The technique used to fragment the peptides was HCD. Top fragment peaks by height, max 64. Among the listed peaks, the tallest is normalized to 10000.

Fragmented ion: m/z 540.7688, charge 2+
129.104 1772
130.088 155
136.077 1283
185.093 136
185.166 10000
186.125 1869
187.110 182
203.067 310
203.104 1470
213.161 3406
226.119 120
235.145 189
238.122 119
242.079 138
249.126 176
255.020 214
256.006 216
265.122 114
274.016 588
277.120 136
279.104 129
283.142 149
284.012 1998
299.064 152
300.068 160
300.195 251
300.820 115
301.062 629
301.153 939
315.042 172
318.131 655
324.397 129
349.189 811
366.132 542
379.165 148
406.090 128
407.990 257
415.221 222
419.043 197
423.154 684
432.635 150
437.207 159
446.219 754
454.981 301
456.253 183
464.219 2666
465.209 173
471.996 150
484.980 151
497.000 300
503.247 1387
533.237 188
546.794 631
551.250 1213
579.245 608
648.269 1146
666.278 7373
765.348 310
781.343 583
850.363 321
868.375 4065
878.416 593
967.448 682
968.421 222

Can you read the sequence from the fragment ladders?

The precursor at m/z 540.7688, charge 2+, has a neutral mass of 1079.523 Da.

Take water plus a proton (19.018) as the start and read the y series from the C-terminus:
y2 203.104: +184.086 = tentatively P + S, order unknown
y3 318.131: +115.027 = D
y5 503.247: +185.116 = tentatively G + K, order unknown
y7 781.343: +278.096 = tentatively D + Y, or F + M, order unknown
y8 868.375: +87.032 = S
y9 967.448: +99.073 = V
MH+ minus the last y ion: 113.08 = L/I

b-ion ladder, read starting at the N-terminus, from a single proton (1.007):
b2 213.161: +212.154 = tentatively L/I + V, order unknown
b3 300.195: +87.034 = S
b4 415.221: +115.026 = D

Joining the ladders at b 415.221 and y 503.247: 163.07 = Y

Partial sequence: LVSDY<gap 185.116>D<gap 184.086>. Any L could be I.

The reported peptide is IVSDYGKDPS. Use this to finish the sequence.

185.116 = GK (calculated 185.116)
184.086 = PS (calculated 184.085)
Total: 1079.514 Da calculated, 1079.523 Da from the precursor.

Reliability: near certain
Fragment assignments: 203.104 y(2), 318.131 y(3), 503.247 y(5), 781.343 y(7), 868.375 y(8), 967.448 y(9), 213.161 b(2), 300.195 b(3), 415.221 b(4), 185.093 y(2)-H2O, 850.363 y(8)-H2O, 185.166 a(2), 186.125 int(GK), 187.110 int(VS), 203.067 int(SD), 301.153 int(GKD), 349.189 int(YGK), 366.132 int(SDY), 423.154 int(SDYG), 464.219 int(DYGK), 136.077 Y immonium